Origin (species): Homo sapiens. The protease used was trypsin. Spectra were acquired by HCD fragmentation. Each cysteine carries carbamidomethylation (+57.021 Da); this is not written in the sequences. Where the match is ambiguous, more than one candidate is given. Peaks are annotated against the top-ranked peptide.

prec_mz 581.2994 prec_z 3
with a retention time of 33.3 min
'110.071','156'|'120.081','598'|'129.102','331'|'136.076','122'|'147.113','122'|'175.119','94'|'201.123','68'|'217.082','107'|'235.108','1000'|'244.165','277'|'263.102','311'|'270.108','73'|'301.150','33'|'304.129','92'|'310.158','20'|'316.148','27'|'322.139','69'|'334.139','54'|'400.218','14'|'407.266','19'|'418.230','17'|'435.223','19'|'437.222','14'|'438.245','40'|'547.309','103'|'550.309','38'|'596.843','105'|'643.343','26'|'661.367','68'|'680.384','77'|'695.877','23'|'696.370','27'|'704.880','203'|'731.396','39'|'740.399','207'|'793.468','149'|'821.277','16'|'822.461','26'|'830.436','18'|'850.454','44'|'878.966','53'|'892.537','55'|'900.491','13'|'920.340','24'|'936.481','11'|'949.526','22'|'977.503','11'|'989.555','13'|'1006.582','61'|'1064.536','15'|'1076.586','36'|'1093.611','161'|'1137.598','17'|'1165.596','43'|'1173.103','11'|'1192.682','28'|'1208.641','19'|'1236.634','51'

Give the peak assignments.
y1	147.113
y2	244.165
y4	438.245
y6	680.384
y7	793.468
y8	892.537
y9	1006.582
y10	1093.611
y10(2+)	547.309
y11	1192.682
y11(2+)	596.843
y12(2+)	661.367
y13(2+)	704.880
y14(2+)	740.399
b2	263.102
b3	334.139
y1-H2O	129.102
y9-NH3	989.555
y10-NH3	1076.586
y13-H2O(2+)	695.877
y13-NH3(2+)	696.370
y14-H2O(2+)	731.396
a2	235.108
SE internal	217.082
VSN internal	301.150
SEV internal	316.148
VSNV internal	400.218
NKGH internal	437.222
imm H	110.071
imm F	120.081

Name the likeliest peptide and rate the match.
DFASEVSNVLNKGHPK, 99%

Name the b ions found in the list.
b2 and b3.

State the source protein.
Signal transducing adapter molecule 1 (STAM, Q92783), residues 88 to 103.

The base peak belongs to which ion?
The m/z 235.108 peak is a2, meaning the first 2 residues (DF), charge 1+, minus CO.